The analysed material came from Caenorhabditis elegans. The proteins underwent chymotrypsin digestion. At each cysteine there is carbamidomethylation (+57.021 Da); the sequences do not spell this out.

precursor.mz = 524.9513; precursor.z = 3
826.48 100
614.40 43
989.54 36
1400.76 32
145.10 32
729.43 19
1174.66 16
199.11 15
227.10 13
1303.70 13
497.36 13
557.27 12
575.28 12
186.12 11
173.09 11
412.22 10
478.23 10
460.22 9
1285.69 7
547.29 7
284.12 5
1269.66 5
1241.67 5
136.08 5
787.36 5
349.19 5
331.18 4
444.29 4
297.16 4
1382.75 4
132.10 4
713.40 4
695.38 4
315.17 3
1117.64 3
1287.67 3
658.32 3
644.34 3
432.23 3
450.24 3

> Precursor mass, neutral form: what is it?
It is 1571.832 Da, since (m/z − 1.00728) × 3 gives that value.

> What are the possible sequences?
TAPEGKYPDGIRGVL
Conf.: 99%

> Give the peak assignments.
[(132.10, "y1"), (136.08, "imm(Y)"), (145.10, "a2"), (173.09, "b2"), (186.12, "internal GK"), (199.11, "internal PE-CO"), (227.10, "internal PE"), (284.12, "internal PEG"), (297.16, "internal EGK-H2O"), (315.17, "internal EGK"), (349.19, "internal GKY"), (412.22, "internal PEGK"), (444.29, "y4"), (478.23, "internal EGKY"), (575.28, "internal PEGKY"), (614.40, "y6"), (729.43, "y7"), (826.48, "y8"), (989.54, "y9"), (1117.64, "y10"), (1174.66, "y11"), (1285.69, "y12-H2O"), (1303.70, "y12"), (1382.75, "y13-H2O"), (1400.76, "y13")]